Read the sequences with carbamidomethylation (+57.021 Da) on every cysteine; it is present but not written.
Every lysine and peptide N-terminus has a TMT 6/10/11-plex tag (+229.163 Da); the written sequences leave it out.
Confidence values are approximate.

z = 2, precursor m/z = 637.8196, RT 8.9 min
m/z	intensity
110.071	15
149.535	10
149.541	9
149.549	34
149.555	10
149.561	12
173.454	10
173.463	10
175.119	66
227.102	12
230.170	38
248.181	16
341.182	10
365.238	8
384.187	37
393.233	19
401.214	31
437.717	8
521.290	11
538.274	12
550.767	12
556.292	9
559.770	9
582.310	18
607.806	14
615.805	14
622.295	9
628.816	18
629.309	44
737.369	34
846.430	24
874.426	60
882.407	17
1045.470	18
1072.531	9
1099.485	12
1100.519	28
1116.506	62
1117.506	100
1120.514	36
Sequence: YQDTHPER
Probability: 95%
PTMs: only the fixed ones | Mass error: -0.6 ppm | Share of listed intensity explained: 55% | Bonds covered: 5 of 7 | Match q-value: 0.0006 | Protein's organism: Homo sapiens | Observed mass: 1273.625 Da
Ion assignments: y1 at 175.119 | y3 at 401.214 | y4 at 538.274 | y7 at 882.407 | b1 at 393.233 | b2 at 521.290 | b4 at 737.369 | b5 at 874.426 | b5(2+) at 437.717 | b7 at 1100.519 | b7(2+) at 550.767 | y3-NH3 at 384.187 | y5-NH3 at 622.295 | a1 at 365.238 | a5 at 846.430 | a7 at 1072.531 | parent-H2O(2+) at 628.816 | parent-NH3(2+) at 629.309 | PE internal at 227.102 | imm(H) at 110.071 | intact tag at 230.170

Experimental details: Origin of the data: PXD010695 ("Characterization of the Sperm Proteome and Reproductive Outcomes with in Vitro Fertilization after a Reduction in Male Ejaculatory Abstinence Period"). The sample was taken from Homo sapiens. Sample details: material: sperm from semen; clinical group: normal. Proteins were digested with trypsin. The measurements used Orbitrap Fusion as the mass spectrometer and HCD for fragmentation.